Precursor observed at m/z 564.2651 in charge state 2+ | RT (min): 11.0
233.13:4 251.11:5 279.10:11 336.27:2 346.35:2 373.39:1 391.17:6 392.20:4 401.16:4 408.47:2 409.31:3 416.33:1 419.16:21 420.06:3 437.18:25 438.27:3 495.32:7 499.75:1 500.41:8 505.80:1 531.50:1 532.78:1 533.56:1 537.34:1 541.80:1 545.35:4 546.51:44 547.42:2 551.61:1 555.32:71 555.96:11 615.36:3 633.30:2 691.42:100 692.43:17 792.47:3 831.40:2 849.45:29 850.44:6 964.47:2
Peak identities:
mz,ion
251.11,a(2)
279.10,b(2)
391.17,y(4)-NH3
409.31,a(4)
419.16,b(4)-H2O
420.06,b(4)-H2O M+1
437.18,b(4)
438.27,b(4) M+1
495.32,y(5)
555.32,precursor-H2O^2+
615.36,b(6)-H2O
633.30,b(6)
691.42,y(7)
692.43,y(7) M+1
792.47,y(8)
849.45,y(9)
850.44,y(9) M+1
964.47,y(10)
Call: YDGTPVSSSSK [99%]
Mods: none; Explained intensity: 76%; Bonds covered: 5 of 10; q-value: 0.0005

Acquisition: The sample comes from Magallana gigas. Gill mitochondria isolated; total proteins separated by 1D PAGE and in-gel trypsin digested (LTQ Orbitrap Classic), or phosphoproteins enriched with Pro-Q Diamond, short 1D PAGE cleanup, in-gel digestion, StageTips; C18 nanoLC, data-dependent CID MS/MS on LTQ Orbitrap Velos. Recorded for this sample: material: gill mitochondria. The peptides result from digestion with trypsin. Fragmentation technique: CID. MS2 resolution: low (0.5 m/z tolerance).